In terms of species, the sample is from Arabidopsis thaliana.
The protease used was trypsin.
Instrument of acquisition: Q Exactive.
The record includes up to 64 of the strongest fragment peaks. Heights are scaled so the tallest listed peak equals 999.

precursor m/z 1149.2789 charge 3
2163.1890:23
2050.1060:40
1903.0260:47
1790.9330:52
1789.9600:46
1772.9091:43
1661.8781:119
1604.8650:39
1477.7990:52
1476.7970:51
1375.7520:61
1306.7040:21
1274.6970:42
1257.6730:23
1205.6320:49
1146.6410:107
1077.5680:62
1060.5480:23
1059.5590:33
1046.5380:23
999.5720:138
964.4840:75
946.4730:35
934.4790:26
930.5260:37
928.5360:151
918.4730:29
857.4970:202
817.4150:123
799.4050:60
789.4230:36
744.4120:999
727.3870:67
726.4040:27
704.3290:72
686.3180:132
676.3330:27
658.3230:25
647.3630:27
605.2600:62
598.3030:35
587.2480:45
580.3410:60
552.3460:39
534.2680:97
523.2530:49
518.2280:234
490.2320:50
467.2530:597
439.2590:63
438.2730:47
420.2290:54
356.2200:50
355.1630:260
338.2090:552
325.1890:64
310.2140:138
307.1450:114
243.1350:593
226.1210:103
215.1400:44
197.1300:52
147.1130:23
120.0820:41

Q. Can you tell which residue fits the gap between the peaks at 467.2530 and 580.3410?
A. Delta = 113.0880; match: leucine or isoleucine (L/I) (residue mass 113.0841).

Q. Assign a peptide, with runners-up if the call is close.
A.
- [Gln->pyro-Glu]-QLLEIPQEYSVLFLQGGATTQFAALPLNLC[Carbamidomethyl]K: 99%

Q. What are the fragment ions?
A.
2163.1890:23 y20+
2050.1060:40 y19+
1903.0260:47 y18+
1790.9330:52 unassigned
1789.9600:46 y17+
1772.9091:43 y17-NH3+
1661.8781:119 y16+
1604.8650:39 y15+
1477.7990:52 y13+ isotope
1476.7970:51 y13+
1375.7520:61 y12+
1306.7040:21 unassigned
1274.6970:42 y11+
1257.6730:23 y11-NH3+
1205.6320:49 unassigned
1146.6410:107 y10+
1077.5680:62 unassigned
1060.5480:23 unassigned
1059.5590:33 unassigned
1046.5380:23 unassigned
999.5720:138 y9+
964.4840:75 unassigned
946.4730:35 unassigned
934.4790:26 unassigned
930.5260:37 unassigned
928.5360:151 y8+
918.4730:29 unassigned
857.4970:202 y7+
817.4150:123 unassigned
799.4050:60 unassigned
789.4230:36 unassigned
744.4120:999 y6+
727.3870:67 y6-NH3+
726.4040:27 unassigned
704.3290:72 PQEYSV internal
686.3180:132 unassigned
676.3330:27 unassigned
658.3230:25 unassigned
647.3630:27 y5+
605.2600:62 PQEYS internal
598.3030:35 PLNLC[Carbamidomethyl] internal
587.2480:45 unassigned
580.3410:60 b5+
552.3460:39 a5+
534.2680:97 y4+
523.2530:49 unassigned
518.2280:234 PQEY internal
490.2320:50 unassigned
467.2530:597 b4+
439.2590:63 a4+
438.2730:47 LPLN internal
420.2290:54 y3+
356.2200:50 LLE internal
355.1630:260 PQE internal
338.2090:552 b3+
325.1890:64 PLN internal
310.2140:138 a3+
307.1450:114 y2+
243.1350:593 LE internal
226.1210:103 PQ internal
215.1400:44 LE-CO internal
197.1300:52 a2+
147.1130:23 y1+
120.0820:41 Imm-F

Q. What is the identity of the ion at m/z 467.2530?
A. Ion: b4+. m/z: 467.2530. Corresponds to the first 4 residues (QLLE), charge 1+.